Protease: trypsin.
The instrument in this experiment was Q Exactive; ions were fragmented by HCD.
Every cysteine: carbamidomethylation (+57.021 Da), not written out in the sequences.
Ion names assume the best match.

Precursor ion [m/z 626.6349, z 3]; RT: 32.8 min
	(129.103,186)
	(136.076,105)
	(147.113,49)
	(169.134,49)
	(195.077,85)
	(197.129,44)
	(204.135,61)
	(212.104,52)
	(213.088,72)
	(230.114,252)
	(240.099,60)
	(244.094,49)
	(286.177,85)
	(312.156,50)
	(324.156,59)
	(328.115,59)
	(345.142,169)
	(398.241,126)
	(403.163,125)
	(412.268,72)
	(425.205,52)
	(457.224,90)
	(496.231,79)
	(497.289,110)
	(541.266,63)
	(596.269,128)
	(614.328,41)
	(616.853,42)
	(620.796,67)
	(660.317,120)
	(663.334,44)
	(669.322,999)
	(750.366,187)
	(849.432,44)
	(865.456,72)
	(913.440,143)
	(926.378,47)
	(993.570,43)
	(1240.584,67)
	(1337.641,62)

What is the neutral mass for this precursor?
The calculation (m/z − 1.00728) × 3 returns 1876.883 Da.

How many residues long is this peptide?
17 amino acid residues.

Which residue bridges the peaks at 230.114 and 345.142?
Between the peaks lies a gap of 115.028, matching aspartate (D), for which the residue mass is 115.027.

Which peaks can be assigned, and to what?
ion	m/z
y1-H2O	129.10
y1	147.11
int(PV-CO)	169.13
int(PV)	197.13
b2-H2O	212.10
b2-NH3	213.09
b2	230.11
int(QD)	244.09
int(DPV)	312.16
int(PPE)	324.16
b3-NH3	328.12
b3	345.14
y3	412.27
int(PPET)	425.21
y8++	457.22
b5	541.27
y5	614.33
y11++	620.80
y12-H2O++	660.32
y12++	669.32
y8	913.44
y11	1240.58
y12	1337.64

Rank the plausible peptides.
1. TQDPVPPETPSDSDHKK [secure, 99%]

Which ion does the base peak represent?
Ion: y12++. m/z: 669.322. Corresponds to the last 12 residues (PPETPSDSDHKK), charge 2+.

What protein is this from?
Mediator of RNA polymerase II transcription subunit 19 (MED19, A0JLT2), residues 184 to 200.

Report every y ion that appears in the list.
y1, y3, y5, y8, y11 and y12.